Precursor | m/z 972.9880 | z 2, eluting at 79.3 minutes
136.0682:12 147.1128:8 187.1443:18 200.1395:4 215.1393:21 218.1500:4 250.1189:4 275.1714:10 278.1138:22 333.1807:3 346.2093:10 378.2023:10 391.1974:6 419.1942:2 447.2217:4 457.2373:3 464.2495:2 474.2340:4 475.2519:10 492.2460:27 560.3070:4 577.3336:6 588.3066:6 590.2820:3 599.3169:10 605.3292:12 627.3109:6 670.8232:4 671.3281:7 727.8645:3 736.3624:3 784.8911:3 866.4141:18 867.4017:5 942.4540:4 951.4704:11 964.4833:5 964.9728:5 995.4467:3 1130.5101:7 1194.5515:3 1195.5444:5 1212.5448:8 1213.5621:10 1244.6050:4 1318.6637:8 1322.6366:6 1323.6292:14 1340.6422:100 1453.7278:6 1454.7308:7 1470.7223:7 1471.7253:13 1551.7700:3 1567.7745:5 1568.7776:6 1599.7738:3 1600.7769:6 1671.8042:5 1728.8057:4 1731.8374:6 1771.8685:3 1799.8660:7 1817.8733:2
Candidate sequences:
1. (ac)-M(ox)AQQNTVRQQPLNSGSK (prob. 0.30)
Precursor neutral mass: 1943.961 Da
Interpreted peaks: 1340.6422 is b11, 492.2460 is y5, 1323.6292 is b11-NH3, 605.3292 is y6, 378.2023 is y4, 147.1128 is y1, 1454.7308 is b12 isotope, 1322.6366 is b11-H2O, 1453.7278 is b12, 1568.7776 is b13 isotope, 588.3066 is y6-NH3, 964.4833 is precursor-NH3++, 1567.7745 is b13, 670.8232 is b11++, 474.2340 is y5-H2O

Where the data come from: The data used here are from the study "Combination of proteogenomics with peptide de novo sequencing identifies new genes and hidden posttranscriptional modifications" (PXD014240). Material from Sordaria macrospora was analysed. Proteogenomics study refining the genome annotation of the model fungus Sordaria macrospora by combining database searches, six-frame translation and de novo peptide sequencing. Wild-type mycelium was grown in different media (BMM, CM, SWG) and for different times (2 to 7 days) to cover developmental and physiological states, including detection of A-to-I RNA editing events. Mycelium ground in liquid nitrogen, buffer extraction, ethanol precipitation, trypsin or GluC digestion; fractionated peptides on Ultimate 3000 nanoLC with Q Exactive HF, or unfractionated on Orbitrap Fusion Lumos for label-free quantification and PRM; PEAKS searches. The protein sample was treated with trypsin for digestion.